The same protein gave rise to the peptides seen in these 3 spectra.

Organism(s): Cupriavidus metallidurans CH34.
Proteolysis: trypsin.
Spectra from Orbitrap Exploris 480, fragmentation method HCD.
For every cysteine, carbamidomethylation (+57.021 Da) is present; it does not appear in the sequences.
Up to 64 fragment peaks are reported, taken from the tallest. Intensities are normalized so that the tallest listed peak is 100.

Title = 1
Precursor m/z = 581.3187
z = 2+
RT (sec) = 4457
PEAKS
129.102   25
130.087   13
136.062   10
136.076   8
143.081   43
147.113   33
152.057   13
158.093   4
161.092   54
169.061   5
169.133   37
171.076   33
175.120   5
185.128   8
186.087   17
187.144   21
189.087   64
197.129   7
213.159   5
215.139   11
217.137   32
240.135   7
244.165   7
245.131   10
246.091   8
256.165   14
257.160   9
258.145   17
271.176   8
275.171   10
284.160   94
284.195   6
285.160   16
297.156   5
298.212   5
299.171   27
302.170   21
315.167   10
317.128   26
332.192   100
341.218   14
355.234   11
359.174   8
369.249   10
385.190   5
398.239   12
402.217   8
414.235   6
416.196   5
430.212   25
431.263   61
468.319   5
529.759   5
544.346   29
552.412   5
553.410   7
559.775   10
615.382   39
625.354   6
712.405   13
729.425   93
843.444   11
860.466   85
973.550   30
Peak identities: y1 = 147.11, y2 = 275.17, y3 = 332.19, y4 = 431.26, y5 = 544.35, y6 = 615.38, y7 = 729.43, y8 = 860.47, y9 = 973.55, b2 = 189.09, b3 = 302.17, y1-H2O = 129.10, y1-NH3 = 130.09, y2-H2O = 257.16, y2-NH3 = 258.15, y3-NH3 = 315.17, y4-NH3 = 414.24, y7-NH3 = 712.41, y8-NH3 = 843.44, b2-H2O = 171.08, b3-H2O = 284.16, a2 = 161.09, internal NA-CO = 158.09, internal AL = 185.13, internal NA = 186.09, internal TL-CO = 187.14, internal TL-H2O = 197.13, internal LV = 213.16, internal TL = 215.14, internal LM-CO = 217.14, internal LM = 245.13, internal MN = 246.09, internal ALV = 284.20, internal NAL = 299.17, internal MNA = 317.13, internal ALVG = 341.22, internal LMN = 359.17, internal NALV = 398.24, internal LMNA = 430.21
Candidate sequences: {"STLMNALVGQK": 0.99}

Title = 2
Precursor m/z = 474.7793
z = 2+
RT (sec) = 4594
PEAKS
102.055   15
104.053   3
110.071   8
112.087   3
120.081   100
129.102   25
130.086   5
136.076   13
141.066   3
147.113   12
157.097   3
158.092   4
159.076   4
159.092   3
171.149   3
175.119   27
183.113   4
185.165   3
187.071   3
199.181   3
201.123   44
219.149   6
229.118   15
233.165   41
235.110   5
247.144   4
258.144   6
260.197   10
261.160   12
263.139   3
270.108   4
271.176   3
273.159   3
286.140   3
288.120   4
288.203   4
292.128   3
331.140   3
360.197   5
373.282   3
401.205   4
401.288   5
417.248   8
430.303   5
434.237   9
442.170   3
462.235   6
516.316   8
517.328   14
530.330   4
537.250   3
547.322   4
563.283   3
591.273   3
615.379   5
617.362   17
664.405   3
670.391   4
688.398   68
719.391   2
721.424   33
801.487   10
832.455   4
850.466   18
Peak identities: y1 = 175.12, y2 = 288.20, y3 = 401.29, y4 = 530.33, y5 = 617.36, y6 = 688.40, y7 = 801.49, b2 = 261.16, y1-NH3 = 158.09, y2-NH3 = 271.18, y6-H2O = 670.39, a2 = 233.17, internal AS-H2O = 141.07, internal AS = 159.08, internal ASE-H2O = 270.11, internal ASE = 288.12, internal LASE = 401.21, imm(E) = 102.06, imm(R-NH3) = 112.09, imm(F) = 120.08
Candidate sequences: {"FLASEIIR": 0.99}
Further peaks fit a co-eluting peptide: VEGFSGLLK [z=2] - y1 = 147.11, b2 = 229.12, y2 = 260.20, b3 = 286.14, y3 = 373.28, y4 = 430.30, y6 = 664.41, y7 = 721.42, y8 = 850.47

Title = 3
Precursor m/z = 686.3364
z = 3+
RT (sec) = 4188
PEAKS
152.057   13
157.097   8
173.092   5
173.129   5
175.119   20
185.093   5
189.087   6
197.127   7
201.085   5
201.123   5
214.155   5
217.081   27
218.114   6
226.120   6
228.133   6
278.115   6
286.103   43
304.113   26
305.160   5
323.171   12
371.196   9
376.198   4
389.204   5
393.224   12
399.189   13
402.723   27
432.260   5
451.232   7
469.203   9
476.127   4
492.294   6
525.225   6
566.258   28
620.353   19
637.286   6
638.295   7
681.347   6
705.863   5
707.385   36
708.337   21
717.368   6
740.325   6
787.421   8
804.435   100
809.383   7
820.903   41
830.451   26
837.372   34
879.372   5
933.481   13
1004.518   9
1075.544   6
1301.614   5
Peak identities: y1 = 175.12, y3 = 393.22, y4 = 492.29, y6 = 620.35, y7 = 707.39, y8 = 804.44, y8++ = 402.72, y9 = 933.48, y10 = 1004.52, y11 = 1075.54, y16++ = 820.90, b2 = 217.08, b3 = 304.11, y2-NH3 = 305.16, y3-NH3 = 376.20, y8-NH3 = 787.42, y13-NH3 = 1301.61, b3-H2O = 286.10, b4-H2O = 399.19, a2 = 189.09, internal PS-CO = 157.10, internal AE-CO = 173.09, internal SL-CO = 173.13, internal PS = 185.09, internal AE = 201.09, internal SL = 201.12, internal PQ = 226.12, internal GAV = 228.13, internal PPQ = 323.17, internal PPQQ = 451.23, internal PQQD = 469.20, internal PPQQD = 566.26
Candidate sequences: {"TDSLPPQQDAAEPSGAVAFR": 0.99}

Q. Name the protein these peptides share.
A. GTPase Era (era, Q1LKN2).

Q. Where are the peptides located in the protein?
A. TDSLPPQQDAAEPSGAVAFR (2-21), STLMNALVGQK (36-46), FLASEIIR (207-214).

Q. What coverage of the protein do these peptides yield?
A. Out of 312 residues, 39; that is 12%.